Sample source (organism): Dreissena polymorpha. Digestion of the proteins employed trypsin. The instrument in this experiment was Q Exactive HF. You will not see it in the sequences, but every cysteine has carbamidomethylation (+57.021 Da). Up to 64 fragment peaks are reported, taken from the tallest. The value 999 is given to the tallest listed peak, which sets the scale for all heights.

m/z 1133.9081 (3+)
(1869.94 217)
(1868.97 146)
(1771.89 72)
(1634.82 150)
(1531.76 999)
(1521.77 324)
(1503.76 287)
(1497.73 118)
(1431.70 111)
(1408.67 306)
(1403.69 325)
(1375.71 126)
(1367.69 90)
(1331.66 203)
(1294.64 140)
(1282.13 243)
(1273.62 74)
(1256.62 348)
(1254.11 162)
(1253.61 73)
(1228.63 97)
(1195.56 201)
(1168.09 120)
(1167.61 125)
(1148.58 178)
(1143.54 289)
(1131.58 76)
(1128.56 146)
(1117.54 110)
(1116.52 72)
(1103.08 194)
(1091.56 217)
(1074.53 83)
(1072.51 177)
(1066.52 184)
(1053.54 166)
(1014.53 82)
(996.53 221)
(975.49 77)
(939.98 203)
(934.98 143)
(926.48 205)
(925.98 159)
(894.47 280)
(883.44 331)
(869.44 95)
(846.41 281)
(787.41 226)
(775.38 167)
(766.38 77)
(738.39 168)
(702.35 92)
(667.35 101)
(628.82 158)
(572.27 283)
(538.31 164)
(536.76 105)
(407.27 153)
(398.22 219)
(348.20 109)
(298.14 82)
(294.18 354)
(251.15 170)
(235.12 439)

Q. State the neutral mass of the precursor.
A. The m/z less the proton mass (1.00728), all multiplied by 3, is 3398.702 Da.

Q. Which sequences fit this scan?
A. VGGERFEAPEALFQPHLINVEGDGVAEMLFK, probability 99%

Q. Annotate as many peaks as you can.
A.
internal PH	235.12
internal HL	251.15
y2	294.18
internal EAP	298.14
internal PHL	348.20
y3	407.27
b10++	536.76
y4	538.31
b11++	572.27
b12++	628.82
y5	667.35
b13++	702.35
y6	738.39
b14++	766.38
b7	775.38
b8	846.41
b16++	883.44
y8	894.47
y17-H2O++	925.98
y17-NH3++	926.48
y17++	934.98
b17++	939.98
b18++	996.53
b19++	1053.54
y10	1066.52
b10	1072.51
b20++	1103.08
b11	1143.54
b21++	1167.61
y11	1195.56
a12	1228.63
b23++	1253.61
b23++ isotope	1254.11
b12	1256.62
b24-NH3++	1273.62
b24++	1282.13
y12	1294.64
b25++	1331.66
a13	1375.71
b13	1403.69
y13	1408.67
b27++	1431.70
y14-H2O	1503.76
y14	1521.77
b14	1531.76
y15	1634.82
y16	1771.89
y17	1868.97